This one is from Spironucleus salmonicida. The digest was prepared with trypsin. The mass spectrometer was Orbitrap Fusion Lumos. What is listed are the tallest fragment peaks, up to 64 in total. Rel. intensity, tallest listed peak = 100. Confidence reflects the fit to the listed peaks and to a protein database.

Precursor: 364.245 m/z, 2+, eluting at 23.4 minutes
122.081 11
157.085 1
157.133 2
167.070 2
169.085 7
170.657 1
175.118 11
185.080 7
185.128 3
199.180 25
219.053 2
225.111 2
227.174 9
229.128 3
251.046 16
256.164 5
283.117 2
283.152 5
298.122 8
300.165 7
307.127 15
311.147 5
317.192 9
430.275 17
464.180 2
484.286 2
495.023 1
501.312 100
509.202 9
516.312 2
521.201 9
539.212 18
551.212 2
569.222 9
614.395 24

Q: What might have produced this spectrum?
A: LLAIAAR (95%)

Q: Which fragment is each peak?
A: int. LA-28 = 157.133, y1 = 175.118, int. LA = 185.128, a2 = 199.180, b2 = 227.174, y2-17 = 229.128, int. AIA = 256.164, y3-17 = 300.165, y3 = 317.192, y4 = 430.275, y5-17 = 484.286, y5 = 501.312, y6 = 614.395

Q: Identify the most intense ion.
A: You are looking at y5 at m/z 501.312, which corresponds to the last 5 residues (AIAAR), charge 1+.

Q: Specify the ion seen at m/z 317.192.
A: m/z 317.192 is assigned as y3, that is, the last 3 residues (AAR), charge 1+.